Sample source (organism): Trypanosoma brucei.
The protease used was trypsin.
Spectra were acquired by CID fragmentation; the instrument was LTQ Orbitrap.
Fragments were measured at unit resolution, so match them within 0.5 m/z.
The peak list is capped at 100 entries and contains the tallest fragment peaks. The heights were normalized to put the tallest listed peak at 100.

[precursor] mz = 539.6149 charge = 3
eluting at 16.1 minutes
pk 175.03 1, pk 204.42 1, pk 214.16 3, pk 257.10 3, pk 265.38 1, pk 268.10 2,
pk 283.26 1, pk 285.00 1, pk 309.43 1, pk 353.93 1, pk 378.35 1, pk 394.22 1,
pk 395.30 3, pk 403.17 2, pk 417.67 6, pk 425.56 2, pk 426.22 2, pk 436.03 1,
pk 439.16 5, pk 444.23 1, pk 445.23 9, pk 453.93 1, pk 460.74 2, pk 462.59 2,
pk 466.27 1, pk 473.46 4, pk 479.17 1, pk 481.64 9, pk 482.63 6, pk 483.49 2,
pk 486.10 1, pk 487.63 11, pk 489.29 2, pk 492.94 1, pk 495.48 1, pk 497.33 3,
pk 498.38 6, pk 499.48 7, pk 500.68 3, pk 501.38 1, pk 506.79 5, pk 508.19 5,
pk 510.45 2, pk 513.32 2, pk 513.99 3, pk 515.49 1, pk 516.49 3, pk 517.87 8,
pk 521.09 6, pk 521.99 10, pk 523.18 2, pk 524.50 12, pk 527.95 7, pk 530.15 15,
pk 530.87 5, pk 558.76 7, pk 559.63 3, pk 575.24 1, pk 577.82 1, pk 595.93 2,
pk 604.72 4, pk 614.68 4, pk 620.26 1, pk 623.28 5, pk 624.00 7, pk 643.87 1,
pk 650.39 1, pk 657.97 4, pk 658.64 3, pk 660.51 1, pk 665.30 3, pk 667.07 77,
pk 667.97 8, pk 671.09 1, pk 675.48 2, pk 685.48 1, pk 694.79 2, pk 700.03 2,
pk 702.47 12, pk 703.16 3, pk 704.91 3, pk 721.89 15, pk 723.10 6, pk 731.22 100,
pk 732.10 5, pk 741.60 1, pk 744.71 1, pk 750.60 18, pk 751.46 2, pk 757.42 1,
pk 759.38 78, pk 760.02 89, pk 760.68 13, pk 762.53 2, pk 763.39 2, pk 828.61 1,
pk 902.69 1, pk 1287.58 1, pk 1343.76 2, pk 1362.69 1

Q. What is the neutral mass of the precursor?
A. 1615.823 Da, which is the difference m/z − 1.00728 multiplied by 3.

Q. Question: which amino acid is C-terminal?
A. It is arginine (R).

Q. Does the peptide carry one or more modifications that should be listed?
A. Nope.

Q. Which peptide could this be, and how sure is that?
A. VGGASEVEVNEKKDR (99%)

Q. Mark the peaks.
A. 214.16: b(3), 395.30: y(6) 2+, 445.23: y(7) 2+ or y(11) 3+, 481.64: b(14) 3+ or y(13)-H2O 3+, 487.63: y(13) 3+, 558.76: y(9) 2+, 623.28: y(10) 2+, 667.07: y(11) 2+, 702.47: y(12) 2+, 721.89: b(14) 2+ or y(13)-H2O 2+, 731.22: y(13) 2+, 750.60: y(14)-H2O 2+, 759.38: y(14) 2+

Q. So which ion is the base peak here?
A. Peak at m/z 731.22, assigned y(13) 2+: the last 13 residues (GASEVEVNEKKDR), charge 2+.

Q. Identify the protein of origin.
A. Chaperonin HSP60, mitochondrial (HSP60, Q37683), residues 391 to 405.

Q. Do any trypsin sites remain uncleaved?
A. 2 in total, after K12 and K13.